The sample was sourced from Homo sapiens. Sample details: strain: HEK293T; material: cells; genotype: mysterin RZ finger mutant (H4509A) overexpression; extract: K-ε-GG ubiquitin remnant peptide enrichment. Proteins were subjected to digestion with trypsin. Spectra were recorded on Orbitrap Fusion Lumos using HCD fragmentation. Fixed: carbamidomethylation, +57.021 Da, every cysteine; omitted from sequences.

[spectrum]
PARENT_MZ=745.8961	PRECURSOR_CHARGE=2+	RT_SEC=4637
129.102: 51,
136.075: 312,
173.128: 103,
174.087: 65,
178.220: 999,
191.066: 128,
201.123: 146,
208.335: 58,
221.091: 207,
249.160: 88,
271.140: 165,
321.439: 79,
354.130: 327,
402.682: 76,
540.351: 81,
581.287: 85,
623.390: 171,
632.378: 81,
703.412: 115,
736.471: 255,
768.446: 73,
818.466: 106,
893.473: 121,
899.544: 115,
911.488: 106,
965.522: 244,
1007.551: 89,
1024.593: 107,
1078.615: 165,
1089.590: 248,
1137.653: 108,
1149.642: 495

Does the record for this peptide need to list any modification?
Yes, a diglycine remnant of ubiquitin on K8.

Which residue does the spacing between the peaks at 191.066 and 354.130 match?
The gap is 163.064, which matches tyrosine (Y), residue mass 163.063.

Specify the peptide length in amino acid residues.
The peptide is 13 residues long.

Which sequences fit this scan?
ISSNPVAK[+114.0429]IIYGD (secure)

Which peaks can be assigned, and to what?
191.07 y2; 354.13 y3; 893.47 y7; 1089.59 y9; 201.12 b2; 911.49 b8; 1137.65 b10; 581.29 b6-NH3; 1007.55 b9-NH3; 173.13 a2; 540.35 int(AK[+114.0429]II); 623.39 int(PVAK[+114.0429]I); 632.38 int(K[+114.0429]IIY); 736.47 int(PVAK[+114.0429]II); 136.08 imm(Y)

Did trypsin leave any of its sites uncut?
No missed sites.

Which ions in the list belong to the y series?
y2, y3, y7 and y9.

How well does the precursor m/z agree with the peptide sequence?
From the calculated m/z, 745.8961, an error of 0.0 ppm follows.

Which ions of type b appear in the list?
b2, b8 and b10.